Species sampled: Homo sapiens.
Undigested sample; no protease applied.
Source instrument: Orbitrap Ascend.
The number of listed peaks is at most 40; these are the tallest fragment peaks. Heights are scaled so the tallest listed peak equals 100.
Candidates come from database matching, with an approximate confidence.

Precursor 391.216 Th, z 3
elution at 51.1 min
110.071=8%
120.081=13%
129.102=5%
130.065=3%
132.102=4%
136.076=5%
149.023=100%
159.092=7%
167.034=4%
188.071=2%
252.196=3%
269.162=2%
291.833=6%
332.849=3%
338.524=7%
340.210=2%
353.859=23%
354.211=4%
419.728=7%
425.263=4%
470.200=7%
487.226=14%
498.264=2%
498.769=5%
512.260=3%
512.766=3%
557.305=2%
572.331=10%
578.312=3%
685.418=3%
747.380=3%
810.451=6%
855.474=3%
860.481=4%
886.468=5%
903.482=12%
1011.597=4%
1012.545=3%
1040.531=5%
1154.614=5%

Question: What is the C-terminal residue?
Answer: L/I = leucine or isoleucine.

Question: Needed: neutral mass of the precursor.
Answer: In daltons, 1170.626, from (m/z − 1.00728) × 3.

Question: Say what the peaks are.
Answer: y1 +L (132.102), y2 +H (269.162), y3 +R (425.263), y4 +F (572.331), y5 +L (685.418), b4 (487.226), b6 +LF (747.380), b7 +R (903.482), b8 +H (1040.531), b4-NH3 (470.200), b8-NH3 2+ (512.260), a8 (1012.545), imm H (110.071), imm F (120.081), b8-NH3 2+ 13C (512.766)

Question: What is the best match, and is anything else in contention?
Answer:
  QRSDLFRHL	confident

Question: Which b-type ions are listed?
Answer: b4, b6, b7 and b8.